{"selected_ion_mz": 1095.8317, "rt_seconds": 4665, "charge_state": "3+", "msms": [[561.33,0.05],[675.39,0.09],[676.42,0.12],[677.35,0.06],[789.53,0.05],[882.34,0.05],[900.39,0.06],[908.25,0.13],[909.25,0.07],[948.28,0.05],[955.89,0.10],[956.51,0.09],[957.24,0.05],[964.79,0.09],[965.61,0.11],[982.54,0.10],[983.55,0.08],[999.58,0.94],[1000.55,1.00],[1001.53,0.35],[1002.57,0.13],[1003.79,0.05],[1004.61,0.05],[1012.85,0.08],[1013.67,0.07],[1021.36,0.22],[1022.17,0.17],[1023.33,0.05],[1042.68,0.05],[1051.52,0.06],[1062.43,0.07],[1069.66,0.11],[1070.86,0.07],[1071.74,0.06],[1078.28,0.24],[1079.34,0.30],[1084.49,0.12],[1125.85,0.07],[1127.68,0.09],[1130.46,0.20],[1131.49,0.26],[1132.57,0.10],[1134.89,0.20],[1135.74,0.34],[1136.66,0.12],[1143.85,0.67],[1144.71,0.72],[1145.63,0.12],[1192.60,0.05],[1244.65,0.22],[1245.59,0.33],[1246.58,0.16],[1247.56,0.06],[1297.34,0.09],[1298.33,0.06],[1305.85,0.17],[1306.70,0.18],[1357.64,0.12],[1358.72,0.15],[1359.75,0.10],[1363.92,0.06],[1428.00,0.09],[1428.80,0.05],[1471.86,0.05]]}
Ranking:
* ADN(deam)NFNKEQQNAFYEILNMPNLN(deam)EEQR (confidence 0.15)
* ADNN(deam)FNKEQQNAFYEILNMPNLN(deam)EEQR (confidence 0.10)
* ADNNFN(deam)KEQQNAFYEILNMPNLN(deam)EEQR (confidence 0.10)
* anything else (confidence 0.65)
Precursor neutral mass: 3284.473 Da
What each peak is (top candidate): 561.33: y4 | 676.42: y5 | 789.53: y6 | 1000.55: y8 | 1131.49: y9 | 1245.59: y10 | 1358.72: y11 | 1471.86: y12 | 882.34: y14^2+ | 677.35: b6 | 1062.43: b9 | 908.25: b15^2+ | 964.79: b16^2+ | 1021.36: b17^2+ | 1078.28: b18^2+ | 1143.85: b19^2+ | 1305.85: b22^2+ | 1428.00: b24^2+ | 1357.64: b12-H2O | 982.54: y8-H2O or y16-H2O^2+ | 1001.53: y8 13C | 1132.57: y9 13C | 1246.58: y10 13C | 1359.75: y11 13C

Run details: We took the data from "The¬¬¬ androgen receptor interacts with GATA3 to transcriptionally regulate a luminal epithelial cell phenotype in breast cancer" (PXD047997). Sample: Homo sapiens. Sample conditions: material: breast cancer cell line chromatin; extract: chromatin immunoprecipitation (RIME). The protease used was trypsin. Mass spectrometer LTQ Orbitrap Velos, fragmentation CID. Fragments were measured at unit resolution, so match them within 0.5 m/z.